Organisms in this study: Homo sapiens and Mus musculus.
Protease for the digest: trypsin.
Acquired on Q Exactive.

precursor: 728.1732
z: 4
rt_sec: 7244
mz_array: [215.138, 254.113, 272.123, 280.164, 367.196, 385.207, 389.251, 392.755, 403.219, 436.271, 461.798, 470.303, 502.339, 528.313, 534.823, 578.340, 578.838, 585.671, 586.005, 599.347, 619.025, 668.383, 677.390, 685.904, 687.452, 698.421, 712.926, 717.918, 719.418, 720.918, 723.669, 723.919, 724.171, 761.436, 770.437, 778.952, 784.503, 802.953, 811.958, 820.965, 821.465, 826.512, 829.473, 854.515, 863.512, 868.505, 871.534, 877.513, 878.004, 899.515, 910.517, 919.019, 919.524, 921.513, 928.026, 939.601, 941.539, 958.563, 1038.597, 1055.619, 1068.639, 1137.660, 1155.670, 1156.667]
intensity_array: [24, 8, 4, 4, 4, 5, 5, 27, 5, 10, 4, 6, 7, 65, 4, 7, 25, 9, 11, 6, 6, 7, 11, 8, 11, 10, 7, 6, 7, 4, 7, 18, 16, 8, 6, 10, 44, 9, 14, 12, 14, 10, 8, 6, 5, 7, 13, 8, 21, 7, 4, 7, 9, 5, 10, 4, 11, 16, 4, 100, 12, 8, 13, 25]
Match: TLLDRVKLESPTVSTLTPSSPGKLLTR
Conf.: 99%
Modifications: none
Elemental formula: C128H225N35O41
Monoisotopic mass: 2908.6597 Da
Intensity explained: 93%
Backbone bonds with an ion: 19 of 26
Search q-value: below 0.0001
Taxon: Homo sapiens
Precursor neutral mass: 2908.664 Da
Stretches of unproven order: T1-L2, L3-R5, V13-S14, G22-K23, L25-R27
Peak labels: 215.138 [b2], 254.113 [int. PSS-H2O], 272.123 [int. PSS], 385.207 [int. SPTV], 389.251 [y3], 392.755 [y7^2+], 403.219 [int. STLT], 436.271 [y8^2+], 470.303 [b8^2+], 502.339 [y4], 528.313 [y10^2+], 534.823 [b9^2+], 578.340 [b10^2+], 578.838 [y11^2+], 585.671 [y17^3+], 586.005 [y17^3+ isotope], 599.347 [b5], 619.025 [b17^3+], 668.383 [b12-H2O^2+], 677.390 [b12^2+], 685.904 [y13^2+], 687.452 [y6], 698.421 [b6], 717.918 [b13-H2O^2+], 723.669 [precursor-H2O^4+], 723.919 [precursor-NH3^4+], 724.171 [precursor-NH3^4+ isotope], 761.436 [b14-H2O^2+], 770.437 [b14^2+], 778.952 [y15^2+], 784.503 [y7], 811.958 [b15-H2O^2+], 820.965 [b15^2+], 821.465 [b15^2+ isotope], 826.512 [b7], 829.473 [y16^2+], 854.515 [y8-NH3], 868.505 [b16-H2O^2+], 871.534 [y8], 877.513 [b16^2+], 878.004 [y17^2+], 919.019 [b17-H2O^2+], 919.524 [b17-NH3^2+], 921.513 [y18^2+], 928.026 [b17^2+], 939.601 [b8], 941.539 [y9-NH3], 958.563 [y9], 1038.597 [y10-NH3], 1055.619 [y10], 1068.639 [b9], 1137.660 [b10-H2O], 1155.670 [b10], 1156.667 [y11]